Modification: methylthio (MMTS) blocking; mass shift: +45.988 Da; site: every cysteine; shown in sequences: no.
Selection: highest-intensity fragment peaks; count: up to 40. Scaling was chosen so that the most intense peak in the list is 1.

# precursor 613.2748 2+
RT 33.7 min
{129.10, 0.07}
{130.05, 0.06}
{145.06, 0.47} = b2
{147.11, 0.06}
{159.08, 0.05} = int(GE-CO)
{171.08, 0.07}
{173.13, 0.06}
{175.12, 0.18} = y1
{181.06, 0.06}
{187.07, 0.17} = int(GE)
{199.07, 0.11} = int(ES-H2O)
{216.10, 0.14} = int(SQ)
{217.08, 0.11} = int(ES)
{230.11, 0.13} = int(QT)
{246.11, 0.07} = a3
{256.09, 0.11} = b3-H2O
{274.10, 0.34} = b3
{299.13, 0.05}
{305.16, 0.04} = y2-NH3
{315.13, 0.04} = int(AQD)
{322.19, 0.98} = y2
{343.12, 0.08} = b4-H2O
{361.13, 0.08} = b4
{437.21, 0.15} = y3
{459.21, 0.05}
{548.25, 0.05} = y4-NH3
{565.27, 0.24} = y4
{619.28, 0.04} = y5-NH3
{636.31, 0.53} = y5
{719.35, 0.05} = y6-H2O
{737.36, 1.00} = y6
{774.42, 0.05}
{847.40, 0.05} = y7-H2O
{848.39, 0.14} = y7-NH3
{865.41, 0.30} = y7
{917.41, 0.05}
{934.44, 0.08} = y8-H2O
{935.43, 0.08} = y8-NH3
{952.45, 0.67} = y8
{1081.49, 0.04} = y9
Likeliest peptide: SGESQTAQDFR
Estimated confidence: high
PTMs: none
Molecular formula: C49H76N16O21
Calculated mass: 1224.5371 Da
Intensity explained: 92%
Protein match: D-isomer specific 2-hydroxyacid dehydrogenase NAD-binding domain-containing protein (AXG93_163s1370, A0A176VCB6)
Position in protein: 430-440
Protein's organism: Marchantia polymorpha
Measured neutral mass: 1224.535 Da

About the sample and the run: The analysed material came from Marchantia polymorpha. The sample was digested using trypsin. MS2 spectra: HCD, acquired on Orbitrap Exploris 480.